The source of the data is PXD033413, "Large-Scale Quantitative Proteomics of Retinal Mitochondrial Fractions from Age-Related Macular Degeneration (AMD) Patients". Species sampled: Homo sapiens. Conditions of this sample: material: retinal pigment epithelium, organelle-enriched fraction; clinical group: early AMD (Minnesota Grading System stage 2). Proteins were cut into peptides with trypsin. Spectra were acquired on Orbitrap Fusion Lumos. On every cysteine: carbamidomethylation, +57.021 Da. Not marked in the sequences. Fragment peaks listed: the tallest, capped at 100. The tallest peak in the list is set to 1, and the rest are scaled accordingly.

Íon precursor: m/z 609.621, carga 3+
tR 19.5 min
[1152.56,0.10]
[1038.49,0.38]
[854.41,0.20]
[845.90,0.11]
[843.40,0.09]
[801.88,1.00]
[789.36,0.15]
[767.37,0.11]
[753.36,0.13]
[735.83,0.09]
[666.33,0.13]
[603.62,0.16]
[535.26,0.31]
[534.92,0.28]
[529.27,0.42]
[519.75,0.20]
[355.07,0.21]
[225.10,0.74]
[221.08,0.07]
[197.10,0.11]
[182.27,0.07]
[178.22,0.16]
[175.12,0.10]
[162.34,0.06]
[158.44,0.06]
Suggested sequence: HSPPQQNPSSTHGPAER [99%]
Modifications: none
Bonds covered: 8 of 16
Residues the ladder does not order: H1-S2, P4-N7, P8-S9, G13-E16
Annotated peaks: 175.12 (y1) | 197.10 (a2) | 225.10 (b2) | 519.75 (y10++) | 529.27 (y5) | 534.92 (y15+++) | 535.26 (y15+++ 13C) | 603.62 (precursor-H2O+++) | 666.33 (y6) | 753.36 (y14++) | 767.37 (y7) | 789.36 (b7) | 801.88 (y15++) | 854.41 (y8) | 1038.49 (y10)